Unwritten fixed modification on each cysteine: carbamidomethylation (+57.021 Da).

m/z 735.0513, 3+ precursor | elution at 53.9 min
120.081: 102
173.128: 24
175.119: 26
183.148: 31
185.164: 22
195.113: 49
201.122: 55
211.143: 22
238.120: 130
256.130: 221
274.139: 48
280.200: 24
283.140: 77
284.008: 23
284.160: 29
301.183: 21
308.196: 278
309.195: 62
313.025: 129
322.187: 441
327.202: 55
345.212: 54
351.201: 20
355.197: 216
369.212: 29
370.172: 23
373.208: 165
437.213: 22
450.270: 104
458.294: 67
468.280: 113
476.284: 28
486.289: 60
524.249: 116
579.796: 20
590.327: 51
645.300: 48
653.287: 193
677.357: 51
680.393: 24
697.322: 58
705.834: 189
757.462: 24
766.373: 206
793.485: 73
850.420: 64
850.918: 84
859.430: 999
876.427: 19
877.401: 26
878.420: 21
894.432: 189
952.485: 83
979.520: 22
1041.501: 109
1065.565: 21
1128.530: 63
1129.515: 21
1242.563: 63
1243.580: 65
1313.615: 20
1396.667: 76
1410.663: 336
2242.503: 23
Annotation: 175.119: y1, 322.187: y2, 437.213: y3, 524.249: y4, 653.287: y5, 766.373: y6, 894.432: y7, 1041.501: y8, 1128.530: y9, 1242.563: y10, 1313.615: y11, 1410.663: y12, 705.834: y12^2, 859.430: y15^2, 274.139: b3, 373.208: b4, 486.289: b5, 680.393: b7, 793.485: b8, 876.427: y7-18, 877.401: y7-17, 697.322: y12-17^2, 850.420: y15-18^2, 850.918: y15-17^2, 256.130: b3-18, 355.197: b4-18, 468.280: b5-18, 345.212: a4, 458.294: a5, 173.128: internal TV-28, 183.148: internal LP-28, 195.113: internal PP, 201.122: internal TV, 211.143: internal LP, 283.140: internal PAN, 308.196: internal LPP, 370.172: internal PANS, 476.284: internal PPIPA, 590.327: internal PPIPAN, 645.300: internal PANSFQ, 120.081: imm F
Peptide: ATTVLPPIPANSFQLESDFR
Posterior probability: 0.99
Competing matches: nothing close
Mods: none
Elemental formula: C100H155N25O31
Theoretical neutral mass: 2202.1321 Da
Precursor error: -0.0 ppm
Backbone bonds with an ion: 16 of 19
Protein match: RNA polymerase II-associated protein 3 (RPAP3, Q9H6T3)
Location: 538-557
Neutral mass: 2202.132 Da
Order not shown by the fragments: A1-T3

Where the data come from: Sample: Homo sapiens. Fragmentation method: HCD.